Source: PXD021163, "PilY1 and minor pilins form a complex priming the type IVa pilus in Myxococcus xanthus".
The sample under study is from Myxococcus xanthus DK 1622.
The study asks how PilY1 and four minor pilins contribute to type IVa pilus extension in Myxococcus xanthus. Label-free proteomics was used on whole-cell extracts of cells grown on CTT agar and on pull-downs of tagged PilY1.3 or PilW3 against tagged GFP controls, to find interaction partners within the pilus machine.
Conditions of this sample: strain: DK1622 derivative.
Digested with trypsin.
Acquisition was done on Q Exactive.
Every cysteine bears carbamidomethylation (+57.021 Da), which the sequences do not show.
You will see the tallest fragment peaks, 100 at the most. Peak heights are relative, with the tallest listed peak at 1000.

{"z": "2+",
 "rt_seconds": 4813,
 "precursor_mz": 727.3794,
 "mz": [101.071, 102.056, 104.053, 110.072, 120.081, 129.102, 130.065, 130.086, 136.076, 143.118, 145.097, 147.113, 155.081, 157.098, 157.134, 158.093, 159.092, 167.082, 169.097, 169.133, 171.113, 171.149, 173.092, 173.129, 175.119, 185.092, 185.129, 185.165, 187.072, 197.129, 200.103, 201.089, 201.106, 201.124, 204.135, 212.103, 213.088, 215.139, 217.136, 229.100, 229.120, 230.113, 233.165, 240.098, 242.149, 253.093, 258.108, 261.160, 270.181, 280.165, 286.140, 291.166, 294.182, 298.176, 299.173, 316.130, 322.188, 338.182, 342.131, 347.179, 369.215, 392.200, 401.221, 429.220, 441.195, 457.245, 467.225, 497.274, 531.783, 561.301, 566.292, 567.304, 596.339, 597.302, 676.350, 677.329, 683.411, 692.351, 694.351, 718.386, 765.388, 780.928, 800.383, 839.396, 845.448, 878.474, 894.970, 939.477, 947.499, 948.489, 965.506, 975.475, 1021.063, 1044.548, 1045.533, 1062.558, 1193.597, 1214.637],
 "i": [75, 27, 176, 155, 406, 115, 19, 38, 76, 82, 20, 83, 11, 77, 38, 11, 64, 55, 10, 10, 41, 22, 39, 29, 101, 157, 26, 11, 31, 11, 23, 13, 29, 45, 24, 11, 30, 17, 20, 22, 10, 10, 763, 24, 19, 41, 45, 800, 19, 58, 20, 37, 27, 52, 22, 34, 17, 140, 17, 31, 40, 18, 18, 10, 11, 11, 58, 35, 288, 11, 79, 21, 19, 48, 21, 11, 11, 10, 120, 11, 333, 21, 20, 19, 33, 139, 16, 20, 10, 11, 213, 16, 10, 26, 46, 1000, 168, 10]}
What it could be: {"FLMPSIAQVEYR": 0.99}
Calculated mass: 1452.7435 Da
Precursor error: +0.5 ppm
Protein match: Iron-sulfur cluster-binding protein, Rieske family (MXAN_0981, Q1DDN1)
Precursor neutral mass: 1452.744 Da
Stretches of unproven order: F1-L2
What each peak is: 1062.558 = y9, 261.160 = b2, 233.165 = a2, 120.081 = imm F, 765.388 = y6, 531.783 = y9++, 965.506 = y8, 104.053 = imm M, 1193.597 = y10, 185.092 = internal PS, 338.182 = y2, 878.474 = y7, 694.351 = y5, 175.119 = y1, 566.292 = y4, 157.098 = internal PS-CO, 136.076 = imm Y, 101.071 = imm Q, 467.225 = y3, 280.165 = internal PSI-H2O, 167.082 = internal PS-H2O, 298.176 = internal PSI, 597.302 = y10++, 1045.533 = y9-NH3, 201.124 = internal SI, 369.215 = internal PSIA, 157.134 = internal IA-CO, 497.274 = internal PSIAQ, 316.130 = internal MPS, 173.129 = internal SI-CO, 201.106 = internal MP-CO, 102.056 = imm E, 185.129 = internal IA, 1044.548 = y9-H2O, 200.103 = internal AQ, 229.100 = internal MP, 299.173 = internal AQV, 596.339 = internal PSIAQV, 392.200 = b3, 158.093 = y1-NH3, 677.329 = y5-NH3, 229.120 = internal VE, 947.499 = y8-H2O, 429.220 = internal LMPS